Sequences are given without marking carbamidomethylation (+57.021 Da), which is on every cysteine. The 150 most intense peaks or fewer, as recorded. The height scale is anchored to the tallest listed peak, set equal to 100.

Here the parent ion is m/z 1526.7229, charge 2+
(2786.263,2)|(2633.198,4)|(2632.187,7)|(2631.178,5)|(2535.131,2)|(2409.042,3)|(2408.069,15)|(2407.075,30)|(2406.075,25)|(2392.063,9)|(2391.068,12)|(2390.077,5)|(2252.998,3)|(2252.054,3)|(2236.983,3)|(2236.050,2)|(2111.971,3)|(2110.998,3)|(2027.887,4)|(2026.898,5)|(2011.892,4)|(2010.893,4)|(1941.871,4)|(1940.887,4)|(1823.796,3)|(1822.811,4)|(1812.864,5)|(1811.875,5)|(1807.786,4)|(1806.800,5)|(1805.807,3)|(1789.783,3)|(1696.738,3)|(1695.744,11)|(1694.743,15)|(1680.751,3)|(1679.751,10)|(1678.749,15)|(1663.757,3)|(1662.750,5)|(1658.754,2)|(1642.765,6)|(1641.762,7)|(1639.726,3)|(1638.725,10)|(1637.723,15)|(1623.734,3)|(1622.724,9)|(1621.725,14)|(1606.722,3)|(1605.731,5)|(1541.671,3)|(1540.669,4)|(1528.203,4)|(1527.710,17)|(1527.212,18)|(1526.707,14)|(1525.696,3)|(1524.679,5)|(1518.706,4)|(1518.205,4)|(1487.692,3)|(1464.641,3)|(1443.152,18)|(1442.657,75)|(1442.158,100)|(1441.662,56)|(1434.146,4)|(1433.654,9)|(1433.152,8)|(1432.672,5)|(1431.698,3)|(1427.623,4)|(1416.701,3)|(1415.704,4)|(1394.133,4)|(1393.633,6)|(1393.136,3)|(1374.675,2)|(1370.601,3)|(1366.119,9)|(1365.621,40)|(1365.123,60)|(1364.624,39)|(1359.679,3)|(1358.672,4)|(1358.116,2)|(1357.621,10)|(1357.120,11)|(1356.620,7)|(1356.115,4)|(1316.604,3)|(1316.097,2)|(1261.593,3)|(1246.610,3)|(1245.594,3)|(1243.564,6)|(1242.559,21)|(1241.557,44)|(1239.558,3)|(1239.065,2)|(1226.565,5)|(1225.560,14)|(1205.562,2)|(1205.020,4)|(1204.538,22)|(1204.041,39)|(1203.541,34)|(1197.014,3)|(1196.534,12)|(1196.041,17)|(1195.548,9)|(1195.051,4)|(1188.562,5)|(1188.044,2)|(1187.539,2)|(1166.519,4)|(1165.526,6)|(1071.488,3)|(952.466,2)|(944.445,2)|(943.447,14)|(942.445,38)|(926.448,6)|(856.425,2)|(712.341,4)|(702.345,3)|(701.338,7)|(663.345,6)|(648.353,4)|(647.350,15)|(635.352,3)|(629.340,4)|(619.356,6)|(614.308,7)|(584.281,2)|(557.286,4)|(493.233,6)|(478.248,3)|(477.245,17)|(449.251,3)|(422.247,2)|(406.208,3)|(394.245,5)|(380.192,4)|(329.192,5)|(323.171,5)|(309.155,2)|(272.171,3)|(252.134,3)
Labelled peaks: y2 272.171; y3 329.192; y5 557.286; y6 614.308; y7 701.338; y10 942.445; y11 1071.488; y13 1241.557; y14 1370.601; y15 1427.623; y16 1524.679; y17 1621.725; y18 1678.749; y19 1806.800; y21 2010.893; y25 2406.075; y25++ 1203.541; y26++ 1239.065; y28 2631.178; y28++ 1316.097; y29++ 1364.624; y30++ 1393.136; y31++ 1441.662; b8 647.350; b14 1246.610; b15 1374.675; b16 1431.698; b20 1811.875; b23 2110.998; y19-NH3 1789.783; y29-NH3++ 1356.115; y31-NH3++ 1433.152; b8-H2O 629.340; a8 619.356; precursor-NH3++ 1518.205; precursor++ 1526.707; int. PGP 252.134; int. GPPG 309.155; int. PPGA 323.171; int. QGPP 380.192; int. PGPPG 406.208; int. PGPPGA 477.245; int. PGPPGA isotope 478.248; b8 isotope 648.353; y7 isotope 702.345; y10 isotope 943.447; y10 2nd isotope 944.445; y25++ isotope 1204.041; y25++ 2nd isotope 1204.538; y26++ isotope 1239.558; y13 isotope 1242.559; y13 2nd isotope 1243.564; y28++ isotope 1316.604; y29-NH3++ isotope 1356.620; y29-NH3++ 2nd isotope 1357.120; y29-NH3++ 3rd isotope 1357.621; y29++ isotope 1365.123; y29++ 2nd isotope 1365.621; y29++ 3rd isotope 1366.119; y30++ isotope 1393.633; y30++ 2nd isotope 1394.133; y31-NH3++ isotope 1433.654; y31-NH3++ 2nd isotope 1434.146; y31++ isotope 1442.158; y31++ 2nd isotope 1442.657; y31++ 3rd isotope 1443.152; precursor-NH3++ isotope 1518.706; precursor++ isotope 1527.212; precursor++ 2nd isotope 1527.710; precursor++ 3rd isotope 1528.203; y17 isotope 1622.724; y17 2nd isotope 1623.734; y18 isotope 1679.751; y18 2nd isotope 1680.751; b20 isotope 1812.864; y21 isotope 2011.892; y25 isotope 2407.075; y25 2nd isotope 2408.069; y28 isotope 2632.187; y28 2nd isotope 2633.198
First choice: GLPGPPGAP(ox)GPQGFQGPPGEP(ox)GEP(ox)GASGPMGPR - 0.20; GLPGPPGAPGP(ox)QGFQGPPGEP(ox)GEP(ox)GASGPMGPR - 0.05
These differ only in where the modification sits.
Precursor neutral mass: 3051.431 Da

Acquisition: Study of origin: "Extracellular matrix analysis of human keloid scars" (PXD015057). Taxonomy: Homo sapiens. The sample: material: dermis (de-epithelialized skin); extract: 4 M guanidine hydrochloride (integral ECM fraction). Proteins were digested with trypsin. Mass spectrometer: Q Exactive.